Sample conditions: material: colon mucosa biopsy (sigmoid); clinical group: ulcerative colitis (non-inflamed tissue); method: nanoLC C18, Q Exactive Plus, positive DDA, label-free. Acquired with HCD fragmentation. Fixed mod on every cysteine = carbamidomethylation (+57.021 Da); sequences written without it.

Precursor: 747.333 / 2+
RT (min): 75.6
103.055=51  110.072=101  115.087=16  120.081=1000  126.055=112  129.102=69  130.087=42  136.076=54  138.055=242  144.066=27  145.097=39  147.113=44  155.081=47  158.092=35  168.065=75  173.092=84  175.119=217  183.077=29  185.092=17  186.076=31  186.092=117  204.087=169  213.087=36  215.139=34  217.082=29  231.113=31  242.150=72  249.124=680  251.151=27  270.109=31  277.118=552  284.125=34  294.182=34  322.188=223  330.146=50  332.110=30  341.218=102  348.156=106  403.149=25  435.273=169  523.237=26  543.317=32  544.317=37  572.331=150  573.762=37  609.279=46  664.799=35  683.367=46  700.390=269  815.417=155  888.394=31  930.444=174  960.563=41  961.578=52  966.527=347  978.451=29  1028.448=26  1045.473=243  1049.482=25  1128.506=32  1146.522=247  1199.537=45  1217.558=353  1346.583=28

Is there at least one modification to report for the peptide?
None to report.

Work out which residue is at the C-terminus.
Arginine, written R.

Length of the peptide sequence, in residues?
The peptide is 12 residues long.

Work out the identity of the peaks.
110.072 is immonium H | 120.081 is immonium F | 145.097 is int AT-CO | 155.081 is int AT-H2O | 158.092 is y1-NH3 | 173.092 is int AT | 175.119 is y1 | 217.082 is int TD | 249.124 is a2 | 251.151 is int HL | 277.118 is b2 | 322.188 is y2 | 330.146 is b3-H2O | 332.110 is int TDD | 348.156 is b3 | 403.149 is int ATDD | 435.273 is y3 | 523.237 is y8 2+ | 572.331 is y4 | 573.762 is y9 2+ | 609.279 is y10 2+ | 664.799 is y11-H2O 2+ | 683.367 is y5-NH3 | 700.390 is y5 | 815.417 is y6 | 930.444 is y7 | 1028.448 is y8-NH3 | 1045.473 is y8 | 1128.506 is y9-H2O | 1146.522 is y9 | 1199.537 is y10-H2O | 1217.558 is y10

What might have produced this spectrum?
FEATDDDQHLFR
Probability: 0.90

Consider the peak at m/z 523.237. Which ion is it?
You are looking at y8 2+ at m/z 523.237, which corresponds to the last 8 residues (DDDQHLFR), charge 2+.

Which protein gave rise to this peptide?
Cadherin-17 (CDH17, Q12864), residues 688 to 699.

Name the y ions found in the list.
y1, y2, y3, y4, y5, y6, y7, y8, y9 and y10.

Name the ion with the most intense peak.
It is immonium F at m/z 120.081: the immonium ion of phenylalanine.